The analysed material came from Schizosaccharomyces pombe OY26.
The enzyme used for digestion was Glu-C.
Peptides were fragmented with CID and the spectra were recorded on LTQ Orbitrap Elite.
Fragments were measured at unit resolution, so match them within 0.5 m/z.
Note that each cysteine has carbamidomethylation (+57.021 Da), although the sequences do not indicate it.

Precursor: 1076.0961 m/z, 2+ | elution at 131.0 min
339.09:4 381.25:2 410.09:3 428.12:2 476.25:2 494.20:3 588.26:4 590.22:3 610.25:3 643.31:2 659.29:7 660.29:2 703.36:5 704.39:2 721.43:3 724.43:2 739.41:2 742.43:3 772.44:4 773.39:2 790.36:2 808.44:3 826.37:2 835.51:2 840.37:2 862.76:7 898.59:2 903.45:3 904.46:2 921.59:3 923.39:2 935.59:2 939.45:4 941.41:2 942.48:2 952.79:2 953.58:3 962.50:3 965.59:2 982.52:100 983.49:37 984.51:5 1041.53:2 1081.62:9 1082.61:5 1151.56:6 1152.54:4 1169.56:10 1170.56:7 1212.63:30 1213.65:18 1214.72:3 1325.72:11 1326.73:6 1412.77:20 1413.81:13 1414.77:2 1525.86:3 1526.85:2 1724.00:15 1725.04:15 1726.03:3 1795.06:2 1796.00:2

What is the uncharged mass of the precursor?
The expression (m/z − 1.00728) × 2 evaluates to 2150.178 Da.

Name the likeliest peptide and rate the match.
  EVQAPTLSIMVPLLARGLNE [99%]

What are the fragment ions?
339.09 = b3-H2O+, 410.09 = b4-H2O+, 588.26 = y5+, 659.29 = y6+, 660.29 = y6+ M+1, 721.43 = b7-H2O+, 739.41 = b7+, 772.44 = y7+, 773.39 = y7+ M+1, 808.44 = b8-H2O+, 826.37 = b8+, 921.59 = b9-H2O+, 939.45 = b9+, 965.59 = y9-NH3+, 982.52 = y9+, 983.49 = y9+ M+1, 1081.62 = y10+, 1082.61 = y10+ M+1, 1151.56 = b11-H2O+, 1169.56 = b11+, 1170.56 = b11+ M+1, 1212.63 = y11+, 1213.65 = y11+ M+1, 1325.72 = y12+, 1326.73 = y12+ M+1, 1412.77 = y13+, 1413.81 = y13+ M+1, 1525.86 = y14+, 1526.85 = y14+ M+1, 1724.00 = y16+, 1725.04 = y16+ M+1, 1795.06 = y17+, 1796.00 = y17+ M+1

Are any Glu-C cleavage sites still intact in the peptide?
1, C-terminal to E1.

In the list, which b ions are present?
b7, b8, b9 and b11.